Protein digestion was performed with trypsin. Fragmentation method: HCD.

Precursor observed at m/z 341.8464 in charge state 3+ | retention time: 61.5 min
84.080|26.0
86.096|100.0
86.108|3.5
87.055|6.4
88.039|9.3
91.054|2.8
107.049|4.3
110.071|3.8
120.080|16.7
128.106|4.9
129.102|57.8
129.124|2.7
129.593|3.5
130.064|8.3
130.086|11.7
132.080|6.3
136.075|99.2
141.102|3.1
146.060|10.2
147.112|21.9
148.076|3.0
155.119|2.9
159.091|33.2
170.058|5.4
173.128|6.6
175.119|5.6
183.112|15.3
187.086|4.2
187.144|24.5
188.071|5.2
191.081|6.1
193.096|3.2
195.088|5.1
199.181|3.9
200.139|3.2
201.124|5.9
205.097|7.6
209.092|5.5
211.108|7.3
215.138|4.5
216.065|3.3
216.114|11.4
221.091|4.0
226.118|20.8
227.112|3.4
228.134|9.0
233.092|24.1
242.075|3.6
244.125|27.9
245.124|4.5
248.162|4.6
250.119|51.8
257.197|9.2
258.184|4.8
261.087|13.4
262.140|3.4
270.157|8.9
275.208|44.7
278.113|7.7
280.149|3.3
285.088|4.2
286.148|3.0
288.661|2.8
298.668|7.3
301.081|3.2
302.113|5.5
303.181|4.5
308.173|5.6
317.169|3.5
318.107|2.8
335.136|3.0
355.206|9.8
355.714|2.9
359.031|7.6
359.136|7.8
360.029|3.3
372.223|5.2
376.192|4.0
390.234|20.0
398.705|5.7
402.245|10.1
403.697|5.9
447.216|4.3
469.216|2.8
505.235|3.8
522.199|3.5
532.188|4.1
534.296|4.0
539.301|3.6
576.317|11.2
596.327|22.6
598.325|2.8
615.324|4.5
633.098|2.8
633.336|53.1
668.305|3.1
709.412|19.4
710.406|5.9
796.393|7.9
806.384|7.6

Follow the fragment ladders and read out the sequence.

The precursor's neutral mass is 1022.517 Da, given m/z 341.8464 and charge 3+.

In the y series, reading runs from the C-terminus and begins at water plus a proton (19.018):
y1 147.112: +128.094 = K
y2 275.208: +128.096 = K
y3 390.234: +115.026 = D
y4 576.317: +186.083 = W
y5 633.336: +57.019 = G
y6 796.393: +163.057 = Y
From the end of the y ladder to the whole peptide (MH+): 227.13 = possibly A + R, or L/I + N, or Q + V (order not shown)

So far the sequence reads <gap 227.13>YGWDKK, with masses in place of the unread parts.

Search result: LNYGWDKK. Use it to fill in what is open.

- LN: calculated 227.127, observed 227.13
Its calculated mass is 1022.519 Da, and the precursor gives 1022.517.

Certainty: 99%
Assignments: 86.096 [Imm-L/I], 136.075 [Imm-Y], 129.102 [y1-H2O], 633.336 [y5], 250.119 [int NY-CO], 275.208 [y2], 159.091 [Imm-W], 84.080 [Imm-K-NH3], 147.112 [y1], 390.234 [y3], 130.086 [y1-NH3], 576.317 [y4], 88.039 [Imm-D], 257.197 [y2-H2O], 228.134 [b2], 796.393 [y6], 359.136 [int GWD], 278.113 [int NY], 211.108 [b2-NH3], 87.055 [Imm-N], 398.705 [y6 2+], 302.113 [int WD], 372.223 [y3-H2O], 258.184 [y2-NH3], 615.324 [y5-H2O], 447.216 [y7-NH3 2+], 221.091 [int YG], 522.199 [int YGWD], 317.169 [y5 2+], 129.593 [y2-NH3 2+], 280.149 [y4-NH3 2+], 200.139 [a2], 193.096 [int YG-CO], 335.136 [int NYG], 288.661 [y4 2+]